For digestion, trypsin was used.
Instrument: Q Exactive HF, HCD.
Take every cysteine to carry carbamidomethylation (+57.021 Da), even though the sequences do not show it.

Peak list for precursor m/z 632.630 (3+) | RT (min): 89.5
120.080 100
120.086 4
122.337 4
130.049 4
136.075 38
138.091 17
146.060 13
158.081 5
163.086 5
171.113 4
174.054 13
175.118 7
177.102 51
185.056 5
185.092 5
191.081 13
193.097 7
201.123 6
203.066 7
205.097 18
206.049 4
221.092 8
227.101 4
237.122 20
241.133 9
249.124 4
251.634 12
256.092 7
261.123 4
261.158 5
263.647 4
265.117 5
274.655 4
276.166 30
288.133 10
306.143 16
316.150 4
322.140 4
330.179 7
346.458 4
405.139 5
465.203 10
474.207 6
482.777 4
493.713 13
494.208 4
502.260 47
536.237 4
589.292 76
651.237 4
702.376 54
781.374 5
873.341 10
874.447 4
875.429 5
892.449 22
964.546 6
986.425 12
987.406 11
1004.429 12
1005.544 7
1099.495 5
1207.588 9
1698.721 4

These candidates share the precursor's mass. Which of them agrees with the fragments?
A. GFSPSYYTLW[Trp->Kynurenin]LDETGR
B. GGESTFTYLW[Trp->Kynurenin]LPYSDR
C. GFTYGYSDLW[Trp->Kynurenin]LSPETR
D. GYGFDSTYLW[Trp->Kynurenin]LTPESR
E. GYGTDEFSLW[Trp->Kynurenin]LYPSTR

Selected: C, GFTYGYSDLW[Trp->Kynurenin]LSPETR. The b and y ion matches total 2 for A, 1 for B, 11 for C, 7 for D and 3 for E.

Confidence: 90%
Peak labels: {"120.080": "imm. F", "136.075": "imm. Y", "175.118": "y1", "177.102": "a2", "185.056": "internal SD-H2O", "185.092": "internal SP", "193.097": "internal YG-CO", "201.123": "internal LS", "203.066": "internal SD", "205.097": "b2", "221.092": "internal YG", "227.101": "internal PE", "237.122": "internal TY-CO", "249.124": "internal FT", "251.634": "y4 2+", "265.117": "internal TY", "276.166": "y2", "288.133": "b3-H2O", "306.143": "b3", "316.150": "internal SDL", "322.140": "internal TYG", "502.260": "y4", "589.292": "y5", "702.376": "y6", "873.341": "b8-H2O", "875.429": "y7-NH3", "892.449": "y7", "986.425": "b9-H2O", "1004.429": "b9", "1207.588": "y10"}